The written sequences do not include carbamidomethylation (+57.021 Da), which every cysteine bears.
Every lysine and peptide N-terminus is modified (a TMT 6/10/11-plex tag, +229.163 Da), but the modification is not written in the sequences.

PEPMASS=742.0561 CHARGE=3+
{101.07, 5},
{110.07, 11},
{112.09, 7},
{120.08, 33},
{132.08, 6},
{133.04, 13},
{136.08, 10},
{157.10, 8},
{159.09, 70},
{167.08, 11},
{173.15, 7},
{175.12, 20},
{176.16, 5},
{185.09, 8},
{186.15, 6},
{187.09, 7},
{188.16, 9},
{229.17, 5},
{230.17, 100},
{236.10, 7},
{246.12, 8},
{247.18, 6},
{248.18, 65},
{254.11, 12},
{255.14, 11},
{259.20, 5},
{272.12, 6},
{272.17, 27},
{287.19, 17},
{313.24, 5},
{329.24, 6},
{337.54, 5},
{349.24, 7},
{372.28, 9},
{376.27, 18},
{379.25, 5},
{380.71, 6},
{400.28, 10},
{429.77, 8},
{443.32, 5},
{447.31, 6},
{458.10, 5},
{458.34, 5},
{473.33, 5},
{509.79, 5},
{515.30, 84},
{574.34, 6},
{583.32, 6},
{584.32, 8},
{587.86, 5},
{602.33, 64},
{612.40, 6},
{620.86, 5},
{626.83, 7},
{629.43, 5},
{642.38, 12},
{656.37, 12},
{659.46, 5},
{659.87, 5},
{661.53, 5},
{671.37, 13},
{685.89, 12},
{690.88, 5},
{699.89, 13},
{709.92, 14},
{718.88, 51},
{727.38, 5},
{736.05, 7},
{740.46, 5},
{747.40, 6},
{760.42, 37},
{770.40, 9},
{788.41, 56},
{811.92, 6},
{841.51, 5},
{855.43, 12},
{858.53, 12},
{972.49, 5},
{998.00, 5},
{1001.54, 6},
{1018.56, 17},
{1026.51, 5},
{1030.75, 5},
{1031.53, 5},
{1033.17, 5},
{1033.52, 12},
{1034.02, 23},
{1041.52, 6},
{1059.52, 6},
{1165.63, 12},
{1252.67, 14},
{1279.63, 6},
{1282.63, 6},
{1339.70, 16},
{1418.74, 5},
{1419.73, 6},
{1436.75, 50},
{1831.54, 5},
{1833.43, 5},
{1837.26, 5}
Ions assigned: 175.12 (y1), 272.17 (y2), 629.43 (y3), 379.25 (y4^2), 858.53 (y5), 429.77 (y5^2), 1018.56 (y6), 509.79 (y6^2), 1165.63 (y7), 583.32 (y7^2), 1252.67 (y8), 626.83 (y8^2), 1339.70 (y9), 1436.75 (y10), 718.88 (y10^2), 811.92 (y11^2), 855.43 (y12^2), 287.19 (b1), 400.28 (b2), 515.30 (b3), 602.33 (b4), 788.41 (b5), 972.49 (b7), 1059.52 (b8), 255.14 (y2-NH3), 612.40 (y3-NH3), 740.46 (y4-NH3), 841.51 (y5-NH3), 1001.54 (y6-NH3), 1418.74 (y10-H2O), 1419.73 (y10-NH3), 584.32 (b4-H2O), 770.40 (b5-H2O), 1041.52 (b8-H2O), 259.20 (a1), 372.28 (a2), 574.34 (a4), 760.42 (a5), 1031.53 (a8), 736.05 (prec-H2O^3), 157.10 (PS-CO internal), 167.08 (PS-H2O internal), 185.09 (PS internal), 254.11 (PSS-H2O internal), 272.12 (PSS internal), 747.40 (CTQK internal), 101.07 (Q immonium), 112.09 (R-NH3 immonium), 120.08 (F immonium), 133.04 (C(cam) immonium), 159.09 (W immonium), 230.17 (cleaved tag)
Potential peptides:
1) GLDSWPSSFCTQKPR (99%)
Modifications: only the fixed ones; Chemical formula: C93[13C]8H156N24[15N]2O28S; Monoisotopic mass: 2223.1512 Da; Matched intensity: 69%; Protein match: RB1-inducible coiled-coil protein 1 (Rb1cc1, Q9ESK9); Organism: Mus musculus; Measured neutral mass: 2223.146 Da; Order taken from the database: none

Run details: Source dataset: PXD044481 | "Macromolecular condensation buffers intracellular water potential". The sample material stems from Mus musculus. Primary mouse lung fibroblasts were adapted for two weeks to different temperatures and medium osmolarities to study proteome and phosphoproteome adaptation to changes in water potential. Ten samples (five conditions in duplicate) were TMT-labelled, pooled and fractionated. Digestion enzyme: trypsin. Which instrument and fragmentation? Q Exactive and HCD.